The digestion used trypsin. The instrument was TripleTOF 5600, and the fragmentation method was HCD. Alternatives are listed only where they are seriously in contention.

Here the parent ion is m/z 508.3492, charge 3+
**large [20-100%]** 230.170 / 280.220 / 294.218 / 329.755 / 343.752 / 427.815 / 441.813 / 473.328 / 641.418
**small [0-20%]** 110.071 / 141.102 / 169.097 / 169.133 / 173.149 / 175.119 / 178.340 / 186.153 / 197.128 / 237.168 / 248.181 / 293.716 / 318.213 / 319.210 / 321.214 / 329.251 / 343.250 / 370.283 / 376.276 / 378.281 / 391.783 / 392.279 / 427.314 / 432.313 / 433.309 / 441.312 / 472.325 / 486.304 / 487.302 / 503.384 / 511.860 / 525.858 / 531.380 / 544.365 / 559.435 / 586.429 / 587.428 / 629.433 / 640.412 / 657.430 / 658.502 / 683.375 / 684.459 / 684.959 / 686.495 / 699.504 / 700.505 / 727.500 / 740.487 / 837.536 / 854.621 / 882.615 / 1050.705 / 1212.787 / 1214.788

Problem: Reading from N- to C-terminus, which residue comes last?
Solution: Lysine, i.e. K.

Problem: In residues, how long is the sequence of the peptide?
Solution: 8 amino acid residues.

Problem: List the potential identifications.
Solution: (tmt)-K(tmt)VPVPAPK(tmt)
Probability: 0.99

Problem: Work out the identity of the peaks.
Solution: 473.328 -> y2, 343.752 -> b2++, 641.418 -> y4, 230.170 -> cleaved tag, 441.813 -> b4++, 294.218 -> b1++, 376.276 -> y1, 587.428 -> b1, 544.365 -> y3, 392.279 -> b3++, 686.495 -> b2, 882.615 -> b4, 141.102 -> int PA-CO, 837.536 -> y6, 854.621 -> a4, 237.168 -> y2++, 169.133 -> int VP-CO, 169.097 -> int PA, 658.502 -> a2, 321.214 -> y4++, 197.128 -> int VP, 559.435 -> a1, 525.858 -> b6++, 740.487 -> y5, 1050.705 -> b6

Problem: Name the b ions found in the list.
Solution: b1, b2, b3, b4 and b6.

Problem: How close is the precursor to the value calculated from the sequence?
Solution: Calculated m/z: 508.3478; error: +2.8 ppm.

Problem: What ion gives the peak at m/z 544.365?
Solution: Peak at m/z 544.365, assigned y3: the last 3 residues (APK), charge 1+.